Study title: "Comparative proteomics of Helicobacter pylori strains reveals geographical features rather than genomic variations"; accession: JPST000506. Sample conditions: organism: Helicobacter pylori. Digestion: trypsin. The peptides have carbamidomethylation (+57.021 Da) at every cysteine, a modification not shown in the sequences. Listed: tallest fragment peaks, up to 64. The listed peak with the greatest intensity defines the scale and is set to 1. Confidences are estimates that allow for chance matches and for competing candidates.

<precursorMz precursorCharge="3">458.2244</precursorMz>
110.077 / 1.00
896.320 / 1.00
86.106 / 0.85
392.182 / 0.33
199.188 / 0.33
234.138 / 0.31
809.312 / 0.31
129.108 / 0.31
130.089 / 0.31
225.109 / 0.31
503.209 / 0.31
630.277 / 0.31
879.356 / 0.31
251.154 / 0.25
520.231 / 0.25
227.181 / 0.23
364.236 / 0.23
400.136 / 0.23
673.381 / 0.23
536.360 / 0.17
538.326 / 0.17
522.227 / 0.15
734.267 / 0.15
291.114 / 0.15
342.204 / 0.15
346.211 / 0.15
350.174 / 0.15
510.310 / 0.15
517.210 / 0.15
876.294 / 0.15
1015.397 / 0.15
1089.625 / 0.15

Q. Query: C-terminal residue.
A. R, arginine.

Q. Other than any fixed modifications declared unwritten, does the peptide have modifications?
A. None to report.

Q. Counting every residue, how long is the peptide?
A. 11 residues in total.

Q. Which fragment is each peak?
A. y4 = 520.231; y6 +CE = 809.312; y7 +S = 896.320; y8²⁺ +H = 517.210; y10²⁺ +LI = 630.277; y4-NH3 = 503.209; y8-H2O = 1015.397; int LIH = 364.236

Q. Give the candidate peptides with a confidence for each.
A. ILIHSCEQCGR
Estimated probability: 99%
Alternatives: none

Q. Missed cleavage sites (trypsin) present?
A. Missed cleavages: none.

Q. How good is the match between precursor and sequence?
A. Computed m/z 458.2202, giving +9.2 ppm error.

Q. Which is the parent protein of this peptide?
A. Ribosomal RNA small subunit methyltransferase E (rsmE, O25138, Helicobacter pylori), residues 129 to 139.